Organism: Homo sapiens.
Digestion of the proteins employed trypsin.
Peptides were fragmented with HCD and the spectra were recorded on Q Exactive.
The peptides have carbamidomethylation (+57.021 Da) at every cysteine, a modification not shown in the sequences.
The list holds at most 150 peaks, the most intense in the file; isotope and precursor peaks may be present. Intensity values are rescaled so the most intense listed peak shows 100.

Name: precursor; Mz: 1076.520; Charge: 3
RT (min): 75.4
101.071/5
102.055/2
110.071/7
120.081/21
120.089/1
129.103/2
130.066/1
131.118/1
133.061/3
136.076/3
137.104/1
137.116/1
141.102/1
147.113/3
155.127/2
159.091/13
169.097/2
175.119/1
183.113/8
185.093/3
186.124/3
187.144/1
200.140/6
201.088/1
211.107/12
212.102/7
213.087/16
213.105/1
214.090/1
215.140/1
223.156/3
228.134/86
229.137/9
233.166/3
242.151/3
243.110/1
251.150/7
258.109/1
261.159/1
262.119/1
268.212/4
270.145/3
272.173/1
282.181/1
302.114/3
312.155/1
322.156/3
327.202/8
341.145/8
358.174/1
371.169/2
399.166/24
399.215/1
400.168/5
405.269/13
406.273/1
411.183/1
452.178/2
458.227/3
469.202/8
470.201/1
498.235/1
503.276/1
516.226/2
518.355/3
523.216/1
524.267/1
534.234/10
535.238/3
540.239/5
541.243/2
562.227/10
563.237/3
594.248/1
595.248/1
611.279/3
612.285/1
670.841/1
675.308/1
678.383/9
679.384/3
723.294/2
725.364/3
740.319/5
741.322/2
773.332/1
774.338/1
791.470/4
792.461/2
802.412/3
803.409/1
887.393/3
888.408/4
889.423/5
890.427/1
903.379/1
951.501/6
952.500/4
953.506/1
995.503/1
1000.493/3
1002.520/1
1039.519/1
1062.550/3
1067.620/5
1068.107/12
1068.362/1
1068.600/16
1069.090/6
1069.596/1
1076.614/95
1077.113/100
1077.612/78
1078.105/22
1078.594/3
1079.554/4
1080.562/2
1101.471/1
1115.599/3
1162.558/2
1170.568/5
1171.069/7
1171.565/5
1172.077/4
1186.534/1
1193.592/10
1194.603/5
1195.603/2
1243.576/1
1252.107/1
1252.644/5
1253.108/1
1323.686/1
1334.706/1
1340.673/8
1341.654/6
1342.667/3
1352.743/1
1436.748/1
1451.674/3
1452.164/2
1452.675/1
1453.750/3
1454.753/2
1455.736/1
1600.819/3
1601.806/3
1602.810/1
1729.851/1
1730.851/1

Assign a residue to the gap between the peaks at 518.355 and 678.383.
Gap of 160.028 observed, consistent with residue mass 160.031 for cysteine (C) with carbamidomethylation.

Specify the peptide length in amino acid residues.
It has 26 residues.

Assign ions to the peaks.
155.127 y1, 268.212 y2, 405.269 y3, 518.355 y4, 678.383 y5, 791.470 y6, 951.501 y7, 1079.554 y8, 1193.592 y9, 1340.673 y10, 670.841 y10++, 1453.750 y11, 1600.819 y12, 1729.851 y13, 1000.493 y16++, 1170.568 y19++, 1252.107 y20++, 228.134 b2, 327.202 b3, 725.364 b6, 888.408 b7, 137.116 y1-H2O, 1062.550 y8-NH3, 1436.748 y11-NH3, 1243.576 y20-NH3++, 211.107 b2-NH3, 200.140 a2, 185.093 internal PD-CO, 201.088 internal AE, 212.102 internal PN, 213.087 internal PD, 223.156 internal IH-CO, 233.166 internal FL-CO, 243.110 internal NQ, 251.150 internal IH, 258.109 internal EQ, 261.159 internal FL, 262.119 internal FN, 302.114 internal DW, 312.155 internal VPD, 341.145 internal PNE, 399.166 internal PDW, 411.183 internal CIH, 469.202 internal PNEQ, 498.235 internal VPDW, 516.226 internal NQCI, 524.267 internal ICIH, 540.239 internal PNEQA, 562.227 internal PDWY, 611.279 internal PNEQAA, 101.071 imm. Q, 102.055 imm. E, 110.071 imm. H, 120.081 imm. F, 136.076 imm. Y, 159.091 imm. W, 213.105 internal PN isotope, 214.090 internal PD isotope, 229.137 b2 isotope, 400.168 internal PDW isotope, 406.273 y3 isotope, 470.201 internal PNEQ isotope, 541.243 internal PNEQA isotope, 612.285 internal PNEQAA isotope, 679.384 y5 isotope, 952.500 y7 isotope, 953.506 y7 2nd isotope, 1080.562 y8 isotope, 1171.069 y19++ isotope, 1171.565 y19++ 2nd isotope, 1172.077 y19++ 3rd isotope, 1194.603 y9 isotope, 1195.603 y9 2nd isotope, 1454.753 y11 isotope, 1730.851 y13 isotope

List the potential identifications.
1. LNVPDWYPNEQAAEFLFNQCICIHLK(+8), 99%

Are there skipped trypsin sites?
Count: 0.

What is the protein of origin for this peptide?
DNA-directed RNA polymerase I subunit RPA2 (POLR1B, Q9H9Y6), residues 312 to 337.